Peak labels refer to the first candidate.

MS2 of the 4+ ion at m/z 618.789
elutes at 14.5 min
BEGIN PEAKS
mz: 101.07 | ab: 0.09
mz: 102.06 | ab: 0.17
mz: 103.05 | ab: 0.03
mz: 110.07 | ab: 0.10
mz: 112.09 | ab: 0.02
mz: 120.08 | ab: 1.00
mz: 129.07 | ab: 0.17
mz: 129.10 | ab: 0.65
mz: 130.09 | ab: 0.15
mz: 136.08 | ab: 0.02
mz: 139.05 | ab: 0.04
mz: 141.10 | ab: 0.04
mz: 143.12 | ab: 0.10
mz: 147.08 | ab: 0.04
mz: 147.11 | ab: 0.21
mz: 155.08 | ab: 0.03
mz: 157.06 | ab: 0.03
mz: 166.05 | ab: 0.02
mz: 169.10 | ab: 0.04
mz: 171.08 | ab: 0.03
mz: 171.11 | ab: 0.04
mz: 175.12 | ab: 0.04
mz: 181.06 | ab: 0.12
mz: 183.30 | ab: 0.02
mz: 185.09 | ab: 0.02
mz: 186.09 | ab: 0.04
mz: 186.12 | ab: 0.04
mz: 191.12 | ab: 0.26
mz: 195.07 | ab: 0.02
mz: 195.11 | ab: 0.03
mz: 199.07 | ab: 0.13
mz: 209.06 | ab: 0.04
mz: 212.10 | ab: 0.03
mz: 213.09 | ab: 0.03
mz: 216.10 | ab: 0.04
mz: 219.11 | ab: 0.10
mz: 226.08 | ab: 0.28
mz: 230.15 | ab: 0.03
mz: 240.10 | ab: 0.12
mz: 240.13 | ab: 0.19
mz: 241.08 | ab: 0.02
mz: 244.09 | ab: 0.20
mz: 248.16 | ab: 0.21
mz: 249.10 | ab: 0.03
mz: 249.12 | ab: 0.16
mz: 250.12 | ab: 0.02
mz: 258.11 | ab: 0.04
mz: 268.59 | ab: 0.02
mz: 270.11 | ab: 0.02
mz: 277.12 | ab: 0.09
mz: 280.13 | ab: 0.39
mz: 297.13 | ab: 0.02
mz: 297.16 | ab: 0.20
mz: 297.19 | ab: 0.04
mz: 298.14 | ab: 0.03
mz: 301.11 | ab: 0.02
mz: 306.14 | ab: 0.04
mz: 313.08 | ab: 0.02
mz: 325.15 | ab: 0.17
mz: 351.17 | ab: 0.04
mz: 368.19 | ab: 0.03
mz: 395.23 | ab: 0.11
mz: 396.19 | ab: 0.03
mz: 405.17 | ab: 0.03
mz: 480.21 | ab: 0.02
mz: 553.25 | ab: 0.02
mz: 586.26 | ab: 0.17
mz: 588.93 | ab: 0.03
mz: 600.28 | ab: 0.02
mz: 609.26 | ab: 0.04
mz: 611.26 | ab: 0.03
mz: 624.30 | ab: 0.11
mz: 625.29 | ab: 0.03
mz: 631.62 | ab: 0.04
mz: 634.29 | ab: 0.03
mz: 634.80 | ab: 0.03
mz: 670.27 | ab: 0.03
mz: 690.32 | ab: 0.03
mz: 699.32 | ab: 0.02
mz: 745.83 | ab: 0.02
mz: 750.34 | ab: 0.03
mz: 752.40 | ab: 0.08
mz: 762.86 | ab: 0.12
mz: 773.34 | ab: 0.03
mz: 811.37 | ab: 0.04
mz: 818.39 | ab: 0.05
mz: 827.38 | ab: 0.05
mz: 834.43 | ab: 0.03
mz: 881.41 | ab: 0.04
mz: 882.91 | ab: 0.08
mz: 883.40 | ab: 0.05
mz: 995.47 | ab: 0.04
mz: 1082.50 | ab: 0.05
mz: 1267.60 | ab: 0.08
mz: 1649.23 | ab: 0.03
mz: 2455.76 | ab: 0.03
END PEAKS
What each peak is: 102.06 (a_1), 120.08 (immonium F), 129.10 (y_1-H2O), 130.09 (y_1-NH3), 147.11 (y_1), 216.10 (a_2), 226.08 (b_2-H2O), 230.15 (y_2-H2O), 244.09 (b_2), 248.16 (y_2), 325.15 (b_3-H2O), 368.19 (y_6-NH3^2), 395.23 (y_3), 396.19 (b_4-H2O), 624.30 (y_5), 690.32 (b_6), 752.40 (y_6), 818.39 (y_14-H2O^2), 882.91 (y_15-H2O^2), 995.47 (y_8), 1082.50 (y_9)
Sequence: ENVAFEQ[+0.9840]EKEGKSNEKNDFTK
Est. probability: 0.50
Competing matches: ENVAFEQEKEGKSNEKNDFTK as its M+1 isotope (0.35); anything else (0.15)
Source protein: Serine beta-lactamase-like protein LACTB, mitochondrial (LACTB, P83111) | Location: 244-264 | Precursor neutral mass: 2471.127 Da

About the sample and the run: The material is from Homo sapiens. Sample conditions: strain: primary human umbilical vein endothelial cells (HUVEC); material: cells; extract: nuclear protein fraction; treatment: untreated control; method: Q Exactive, data-dependent label-free. Proteolysis was carried out with trypsin. The experiment used HCD for fragmentation.